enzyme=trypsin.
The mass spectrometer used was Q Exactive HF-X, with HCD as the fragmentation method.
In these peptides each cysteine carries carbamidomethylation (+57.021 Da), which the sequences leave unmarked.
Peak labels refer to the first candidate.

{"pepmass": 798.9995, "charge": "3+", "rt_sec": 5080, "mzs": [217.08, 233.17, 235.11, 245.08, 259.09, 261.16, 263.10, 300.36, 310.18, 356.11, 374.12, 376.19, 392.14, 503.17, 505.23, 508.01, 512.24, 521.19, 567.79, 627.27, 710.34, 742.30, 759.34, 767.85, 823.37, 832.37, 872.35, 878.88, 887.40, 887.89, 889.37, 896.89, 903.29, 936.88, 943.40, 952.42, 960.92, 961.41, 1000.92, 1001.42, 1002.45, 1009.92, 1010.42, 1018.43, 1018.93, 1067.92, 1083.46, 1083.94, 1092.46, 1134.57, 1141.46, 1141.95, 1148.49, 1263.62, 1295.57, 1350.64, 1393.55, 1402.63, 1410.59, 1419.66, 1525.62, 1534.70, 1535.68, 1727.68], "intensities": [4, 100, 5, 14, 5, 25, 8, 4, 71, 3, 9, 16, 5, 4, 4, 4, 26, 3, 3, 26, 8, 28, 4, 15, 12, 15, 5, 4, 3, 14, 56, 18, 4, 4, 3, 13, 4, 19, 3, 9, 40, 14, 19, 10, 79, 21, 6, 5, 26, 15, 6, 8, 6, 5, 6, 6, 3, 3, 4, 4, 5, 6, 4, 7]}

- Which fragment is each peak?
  {"a2": 233.17, "y17-H3PO4++": 1018.93, "y2": 310.18, "y7": 889.37, "y8": 1002.45, "y6": 742.30, "y4": 512.24, "y5": 627.27, "y18-H3PO4++": 1092.46, "b2": 261.16, "y17++": 1067.92, "y16-H3PO4++": 961.41, "y15-H3PO4++": 896.89, "b3": 376.19, "y9": 1134.57, "y13-H3PO4++": 767.85, "y14-H3PO4++": 832.37, "DE internal": 245.08, "DEE internal": 374.12, "FD internal": 263.10, "y12-H3PO4++": 710.34, "y18++": 1141.46, "y13-H3PO4": 1534.70, "y11": 1350.64, "b11-H3PO4": 1295.57, "y10": 1263.62, "FD-CO internal": 235.11, "FDE internal": 392.14, "EE internal": 259.09, "y12-H3PO4": 1419.66, "SE internal": 217.08, "y15-H2O++": 936.88, "DEEE internal": 503.17, "b4": 505.23, "FDEE internal": 521.19, "DEE-H2O internal": 356.11, "b11": 1393.55, "y9++": 567.79}

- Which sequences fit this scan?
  {"LFDEEEDS[Phospho]SEK[Label:2H(4)]LFDDSDER[Label:13C(6)]": "very likely, 85%", "LFDEEEDSS[Phospho]EK[Label:2H(4)]LFDDSDER[Label:13C(6)]": "long shot, 10%"}
Too few site-determining ions to place the modification firmly.